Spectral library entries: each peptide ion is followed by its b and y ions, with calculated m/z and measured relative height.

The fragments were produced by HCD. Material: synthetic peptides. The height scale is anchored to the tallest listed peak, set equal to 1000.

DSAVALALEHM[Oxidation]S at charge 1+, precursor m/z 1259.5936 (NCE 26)
mz: 253.09, int: 60 y(2)
mz: 274.10, int: 20 b(3)
mz: 373.17, int: 40 b(4)
mz: 390.14, int: 1000 y(3)
mz: 444.21, int: 140 b(5)
mz: 519.19, int: 390 y(4)
mz: 557.29, int: 180 b(6)
mz: 628.33, int: 440 b(7)
mz: 632.27, int: 470 y(5)
mz: 703.31, int: 410 y(6)
mz: 741.41, int: 270 b(8)
mz: 816.39, int: 230 y(7)
mz: 870.46, int: 320 b(9)
mz: 887.43, int: 230 y(8)
mz: 986.50, int: 50 y(9)
mz: 1007.52, int: 720 b(10)
mz: 1057.53, int: 50 y(10)
mz: 1144.57, int: 160 y(11)
mz: 1154.55, int: 650 b(11)

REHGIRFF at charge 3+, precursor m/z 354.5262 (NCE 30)
mz: 166.09, int: 140 y(1)
mz: 212.11, int: 940 b(3)^2+
mz: 240.62, int: 160 b(4)^2+
mz: 286.15, int: 1000 b(2)
mz: 297.16, int: 20 b(5)^2+
mz: 313.15, int: 80 y(2)
mz: 375.21, int: 220 b(6)^2+
mz: 388.71, int: 70 y(6)^2+
mz: 423.21, int: 90 b(3)
mz: 448.75, int: 20 b(7)^2+
mz: 453.24, int: 40 y(7)^2+
mz: 469.26, int: 330 y(3)
mz: 480.23, int: 180 b(4)
mz: 582.34, int: 220 y(4)
mz: 593.32, int: 40 b(5)
mz: 639.36, int: 780 y(5)
mz: 776.42, int: 20 y(6)

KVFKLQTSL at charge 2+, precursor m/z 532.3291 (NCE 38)
mz: 132.10, int: 882 y(1)
mz: 219.13, int: 1000 y(2)
mz: 228.17, int: 294 b(2)
mz: 252.17, int: 59 b(4)^2+
mz: 320.18, int: 235 y(3)
mz: 375.24, int: 529 b(3)
mz: 448.24, int: 176 y(4)
mz: 503.33, int: 176 b(4)
mz: 561.32, int: 118 y(5)
mz: 689.42, int: 353 y(6)
mz: 744.48, int: 118 b(6)
mz: 836.49, int: 471 y(7)
mz: 845.52, int: 59 b(7)
mz: 935.56, int: 176 y(8)

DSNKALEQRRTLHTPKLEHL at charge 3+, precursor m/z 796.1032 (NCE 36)
mz: 132.10, int: 20 y(1)
mz: 203.07, int: 50 b(2)
mz: 269.16, int: 1000 y(2)
mz: 317.11, int: 20 b(3)
mz: 398.20, int: 140 y(3)
mz: 445.20, int: 20 b(4)
mz: 511.29, int: 40 y(4)
mz: 516.24, int: 70 b(5)
mz: 599.82, int: 20 b(10)^2+
mz: 629.33, int: 30 b(6)
mz: 672.89, int: 10 y(11)^2+
mz: 706.88, int: 20 b(12)^2+
mz: 736.44, int: 70 y(6)
mz: 775.41, int: 80 b(13)^2+
mz: 814.97, int: 20 y(13)^2+
mz: 837.48, int: 30 y(7)
mz: 874.46, int: 20 b(15)^2+
mz: 938.51, int: 80 b(16)^2+
mz: 971.55, int: 20 y(16)^2+
mz: 995.05, int: 60 b(17)^2+
mz: 1059.57, int: 140 b(18)^2+

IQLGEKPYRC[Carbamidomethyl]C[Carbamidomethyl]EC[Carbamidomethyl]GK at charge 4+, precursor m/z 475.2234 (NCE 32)
mz: 147.11, int: 78 y(1)
mz: 204.13, int: 78 y(2)
mz: 242.15, int: 195 b(2)
mz: 364.16, int: 91 y(3)
mz: 410.50, int: 52 y(9)^3+
mz: 453.20, int: 26 y(10)^3+
mz: 485.19, int: 26 y(7)^2+
mz: 515.22, int: 260 y(12)^3+
mz: 552.91, int: 649 y(13)^3+
mz: 566.72, int: 78 y(8)^2+
mz: 584.59, int: 39 b(14)^3+
mz: 595.60, int: 52 y(14)^3+
mz: 615.25, int: 1000 y(9)^2+
mz: 679.29, int: 221 y(10)^2+
mz: 743.82, int: 52 y(11)^2+
mz: 772.33, int: 455 y(12)^2+
mz: 828.87, int: 39 y(13)^2+
mz: 1229.49, int: 39 y(9)

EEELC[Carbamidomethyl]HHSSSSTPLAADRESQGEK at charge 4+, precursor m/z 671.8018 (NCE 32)
mz: 147.11, int: 220 y(1)
mz: 259.09, int: 180 b(2)
mz: 276.16, int: 30 y(2)
mz: 333.18, int: 90 y(3)
mz: 388.14, int: 70 b(3)
mz: 417.21, int: 140 y(7)^2+
mz: 434.22, int: 210 y(12)^3+
mz: 461.24, int: 10 y(4)
mz: 468.19, int: 20 b(7)^2+
mz: 474.72, int: 10 y(8)^2+
mz: 510.24, int: 30 y(9)^2+
mz: 511.70, int: 30 b(8)^2+
mz: 545.76, int: 150 y(10)^2+
mz: 548.27, int: 60 y(5)
mz: 555.22, int: 20 b(9)^2+
mz: 602.30, int: 110 y(11)^2+
mz: 629.63, int: 160 y(18)^3+
mz: 650.83, int: 1000 y(12)^2+
mz: 675.32, int: 240 y(19)^3+
mz: 692.78, int: 10 b(12)^2+
mz: 701.35, int: 160 y(13)^2+
mz: 728.66, int: 440 y(20)^3+
mz: 744.87, int: 180 y(14)^2+
mz: 766.36, int: 380 y(21)^3+
mz: 788.38, int: 280 y(15)^2+
mz: 797.84, int: 20 b(14)^2+
mz: 809.37, int: 480 y(22)^3+
mz: 831.90, int: 250 y(16)^2+
mz: 833.41, int: 70 y(7)
mz: 846.70, int: 80 b(23)^3+
mz: 852.39, int: 120 y(23)^3+
mz: 875.42, int: 350 y(17)^2+
mz: 943.95, int: 230 y(18)^2+
mz: 948.44, int: 40 y(8)
mz: 1012.48, int: 40 y(19)^2+
mz: 1019.48, int: 70 y(9)
mz: 1090.51, int: 80 y(10)
mz: 1092.49, int: 20 y(20)^2+
mz: 1203.60, int: 30 y(11)
mz: 1300.65, int: 80 y(12)
mz: 1575.76, int: 30 y(15)

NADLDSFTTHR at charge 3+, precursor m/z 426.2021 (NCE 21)
mz: 175.12, int: 60 y(1)
mz: 186.09, int: 260 b(2)
mz: 207.12, int: 60 y(3)^2+
mz: 257.64, int: 90 y(4)^2+
mz: 301.11, int: 50 b(3)
mz: 312.18, int: 70 y(2)
mz: 331.17, int: 80 y(5)^2+
mz: 374.69, int: 400 y(6)^2+
mz: 413.23, int: 180 y(3)
mz: 432.20, int: 470 y(7)^2+
mz: 488.75, int: 410 y(8)^2+
mz: 514.27, int: 300 y(4)
mz: 529.23, int: 20 b(5)
mz: 546.26, int: 1000 y(9)^2+
mz: 551.74, int: 20 b(10)^2+
mz: 581.78, int: 470 y(10)^2+
mz: 616.26, int: 30 b(6)
mz: 661.34, int: 100 y(5)
mz: 748.37, int: 140 y(6)
mz: 863.40, int: 170 y(7)

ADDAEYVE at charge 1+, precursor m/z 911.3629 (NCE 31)
mz: 148.06, int: 80 y(1)
mz: 187.07, int: 330 b(2)
mz: 247.13, int: 180 y(2)
mz: 302.10, int: 1000 b(3)
mz: 373.14, int: 600 b(4)
mz: 410.19, int: 80 y(3)
mz: 502.18, int: 840 b(5)
mz: 665.24, int: 440 b(6)
mz: 764.31, int: 80 b(7)

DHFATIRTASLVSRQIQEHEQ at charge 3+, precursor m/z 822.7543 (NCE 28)
mz: 147.08, int: 524 y(1)
mz: 253.09, int: 524 b(2)
mz: 276.12, int: 143 y(2)
mz: 400.16, int: 143 b(3)
mz: 413.18, int: 238 y(3)
mz: 542.22, int: 95 y(4)
mz: 670.28, int: 48 y(5)
mz: 778.42, int: 190 b(14)^2+
mz: 813.42, int: 143 y(14)^2+
mz: 842.45, int: 95 b(15)^2+
mz: 898.99, int: 190 b(16)^2+
mz: 963.02, int: 381 b(17)^2+
mz: 998.53, int: 95 y(17)^2+
mz: 1027.54, int: 1000 b(18)^2+
mz: 1034.05, int: 286 y(18)^2+
mz: 1096.07, int: 714 b(19)^2+
mz: 1107.58, int: 381 y(19)^2+
mz: 1160.59, int: 190 b(20)^2+

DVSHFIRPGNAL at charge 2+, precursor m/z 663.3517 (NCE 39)
mz: 132.10, int: 60 y(1)
mz: 203.14, int: 40 y(2)
mz: 215.10, int: 180 b(2)
mz: 302.13, int: 20 b(3)
mz: 439.19, int: 160 b(4)
mz: 471.26, int: 260 y(5)
mz: 476.75, int: 20 b(8)^2+
mz: 512.79, int: 170 y(9)^2+
mz: 556.30, int: 40 y(10)^2+
mz: 562.29, int: 30 b(10)^2+
mz: 586.26, int: 80 b(5)
mz: 627.36, int: 300 y(6)
mz: 740.44, int: 550 y(7)
mz: 855.45, int: 30 b(7)
mz: 887.51, int: 1000 y(8)
mz: 952.50, int: 20 b(8)
mz: 1024.57, int: 180 y(9)
mz: 1111.60, int: 180 y(10)
mz: 1123.56, int: 10 b(10)